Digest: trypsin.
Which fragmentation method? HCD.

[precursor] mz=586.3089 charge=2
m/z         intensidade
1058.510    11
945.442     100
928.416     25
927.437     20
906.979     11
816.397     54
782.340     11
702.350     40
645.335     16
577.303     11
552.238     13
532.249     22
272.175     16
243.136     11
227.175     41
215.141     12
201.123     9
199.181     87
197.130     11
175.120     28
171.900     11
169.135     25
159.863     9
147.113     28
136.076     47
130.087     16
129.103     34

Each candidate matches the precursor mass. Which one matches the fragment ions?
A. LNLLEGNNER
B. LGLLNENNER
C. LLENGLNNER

C, which is LLENGLNNER.

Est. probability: 0.99
Peak labels: 175.120 y(1), 532.249 y(4), 645.335 y(5), 702.350 y(6), 816.397 y(7), 945.442 y(8), 1058.510 y(9), 227.175 b(2), 927.437 y(8)-H2O, 928.416 y(8)-NH3, 199.181 a(2), 577.303 p-H2O^2, 215.141 LE-CO internal, 243.136 LE internal